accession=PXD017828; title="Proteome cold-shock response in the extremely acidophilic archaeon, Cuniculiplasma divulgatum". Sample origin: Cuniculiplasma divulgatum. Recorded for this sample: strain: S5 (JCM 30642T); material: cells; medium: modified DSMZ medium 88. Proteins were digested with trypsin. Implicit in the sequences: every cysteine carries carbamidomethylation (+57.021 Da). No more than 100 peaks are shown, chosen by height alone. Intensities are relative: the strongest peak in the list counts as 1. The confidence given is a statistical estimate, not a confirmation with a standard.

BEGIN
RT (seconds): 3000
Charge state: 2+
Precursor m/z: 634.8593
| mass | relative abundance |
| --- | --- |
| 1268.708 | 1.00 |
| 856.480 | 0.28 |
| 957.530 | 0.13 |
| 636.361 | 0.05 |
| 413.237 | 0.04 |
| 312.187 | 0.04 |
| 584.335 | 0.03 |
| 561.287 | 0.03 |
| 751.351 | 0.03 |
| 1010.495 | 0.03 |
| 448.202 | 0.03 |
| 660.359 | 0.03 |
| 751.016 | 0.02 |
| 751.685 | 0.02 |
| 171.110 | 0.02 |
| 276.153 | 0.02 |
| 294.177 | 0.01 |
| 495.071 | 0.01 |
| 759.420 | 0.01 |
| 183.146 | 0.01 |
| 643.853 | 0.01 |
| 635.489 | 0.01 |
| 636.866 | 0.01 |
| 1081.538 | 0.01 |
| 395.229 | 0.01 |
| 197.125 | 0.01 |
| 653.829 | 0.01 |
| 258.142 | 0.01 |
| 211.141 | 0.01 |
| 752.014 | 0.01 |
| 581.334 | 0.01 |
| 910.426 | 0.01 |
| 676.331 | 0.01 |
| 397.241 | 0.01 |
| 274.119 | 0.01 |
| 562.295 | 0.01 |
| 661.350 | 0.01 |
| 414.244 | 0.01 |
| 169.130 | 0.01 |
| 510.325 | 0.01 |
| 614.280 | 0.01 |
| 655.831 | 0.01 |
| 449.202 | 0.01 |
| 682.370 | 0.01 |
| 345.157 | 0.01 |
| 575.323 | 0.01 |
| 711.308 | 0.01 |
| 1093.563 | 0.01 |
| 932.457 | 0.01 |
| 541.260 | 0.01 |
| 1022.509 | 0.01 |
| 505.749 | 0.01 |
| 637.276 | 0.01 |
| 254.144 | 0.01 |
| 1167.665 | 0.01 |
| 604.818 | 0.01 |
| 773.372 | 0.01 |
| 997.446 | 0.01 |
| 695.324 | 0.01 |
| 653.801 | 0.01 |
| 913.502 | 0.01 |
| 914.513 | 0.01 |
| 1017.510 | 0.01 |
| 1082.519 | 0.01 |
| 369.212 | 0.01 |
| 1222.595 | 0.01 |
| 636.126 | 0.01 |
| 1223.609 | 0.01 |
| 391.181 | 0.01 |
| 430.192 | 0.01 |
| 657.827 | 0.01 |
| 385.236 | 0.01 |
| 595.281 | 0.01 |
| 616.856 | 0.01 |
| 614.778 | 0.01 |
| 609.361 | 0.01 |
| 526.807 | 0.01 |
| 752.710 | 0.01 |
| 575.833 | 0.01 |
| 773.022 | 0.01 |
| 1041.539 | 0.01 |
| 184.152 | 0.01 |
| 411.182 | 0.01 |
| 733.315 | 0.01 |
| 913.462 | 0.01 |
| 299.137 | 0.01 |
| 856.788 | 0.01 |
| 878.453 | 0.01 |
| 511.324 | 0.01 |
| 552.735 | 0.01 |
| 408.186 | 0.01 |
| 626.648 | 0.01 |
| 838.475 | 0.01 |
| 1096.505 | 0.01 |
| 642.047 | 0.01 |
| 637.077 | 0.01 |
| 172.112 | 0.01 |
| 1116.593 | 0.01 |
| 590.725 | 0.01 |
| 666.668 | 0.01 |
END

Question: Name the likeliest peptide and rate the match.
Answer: TPITPVVIGDEK (very high)

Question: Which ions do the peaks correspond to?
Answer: 276.153 [y2+] | 391.181 [y3+] | 448.202 [y4+] | 561.287 [y5+] | 660.359 [y6+] | 759.420 [y7+] | 856.480 [y8+] | 957.530 [y9+] | 1167.665 [y11+] | 584.335 [y11++] | 312.187 [b3+] | 413.237 [b4+] | 609.361 [b6+] | 258.142 [y2-H2O+] | 430.192 [y4-H2O+] | 838.475 [y8-H2O+] | 526.807 [y10-H2O++] | 575.323 [y11-H2O++] | 294.177 [b3-H2O+] | 395.229 [b4-H2O+] | 171.110 [a2+] | 1268.708 [p+] | 397.241 [internal-TPVV] | 172.112 [a2+ 13C] | 414.244 [b4+ 13C] | 449.202 [y4+ 13C] | 562.295 [y5+ 13C]

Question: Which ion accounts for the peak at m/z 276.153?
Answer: m/z 276.153 is identified as y2+, representing the last 2 residues (EK), charge 1+.

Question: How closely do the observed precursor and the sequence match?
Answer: theoretical_mz=634.8585; error=+1.3 ppm.

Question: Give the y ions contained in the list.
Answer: y2, y3, y4, y5, y6, y7, y8, y9 and y11.

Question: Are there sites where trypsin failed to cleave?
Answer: Missed cleavages: none.